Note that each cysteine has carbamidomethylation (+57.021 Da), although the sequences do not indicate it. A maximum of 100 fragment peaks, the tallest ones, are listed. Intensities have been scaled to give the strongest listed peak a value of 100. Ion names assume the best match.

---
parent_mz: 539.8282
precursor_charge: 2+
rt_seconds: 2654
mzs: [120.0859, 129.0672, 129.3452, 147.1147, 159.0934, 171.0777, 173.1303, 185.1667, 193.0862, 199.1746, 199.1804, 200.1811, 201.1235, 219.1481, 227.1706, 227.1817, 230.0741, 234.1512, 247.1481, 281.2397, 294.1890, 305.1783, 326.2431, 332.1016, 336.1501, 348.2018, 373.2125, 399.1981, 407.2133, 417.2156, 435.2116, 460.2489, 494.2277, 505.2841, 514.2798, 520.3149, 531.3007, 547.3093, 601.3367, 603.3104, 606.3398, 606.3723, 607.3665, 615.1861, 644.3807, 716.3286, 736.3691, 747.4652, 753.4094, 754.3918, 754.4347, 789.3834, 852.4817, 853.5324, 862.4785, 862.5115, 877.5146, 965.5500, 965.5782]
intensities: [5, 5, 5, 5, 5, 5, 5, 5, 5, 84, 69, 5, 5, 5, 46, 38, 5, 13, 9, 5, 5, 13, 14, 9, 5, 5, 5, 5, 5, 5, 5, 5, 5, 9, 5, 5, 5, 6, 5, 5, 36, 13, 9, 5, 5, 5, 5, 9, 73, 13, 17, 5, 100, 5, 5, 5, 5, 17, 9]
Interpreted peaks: 147.1147 [y1] | 173.1303 [int. SI-CO] | 199.1804 [a2] | 200.1811 [a2 13C] | 201.1235 [int. SI] | 227.1706 [b2] | 234.1512 [y2] | 305.1783 [y3] | 326.2431 [b3] | 336.1501 [int. FTS] | 373.2125 [int. TSIA] | 505.2841 [y5] | 531.3007 [precursor-NH3²⁺] | 606.3398 [y6] | 736.3691 [y7-NH3] | 753.4094 [y7] | 852.4817 [y8] | 965.5782 [y9]
Sequence: LLVFTSIASK
Probability correct: 99%
Runners-up: none found
Mods: none; Elemental formula: C51H87N11O14; Calculated mass: 1077.6434 Da; Mass error: -1.4 ppm; Matched intensity: 53%; Cleavages seen: 8 of 9; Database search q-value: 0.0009; Order not fixed by the main ion series: S6-I7

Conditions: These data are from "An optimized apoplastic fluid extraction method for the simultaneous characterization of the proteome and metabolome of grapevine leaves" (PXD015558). This sample is of Vitis vinifera origin. Digestion protease: trypsin. Data were collected on TripleTOF 6600.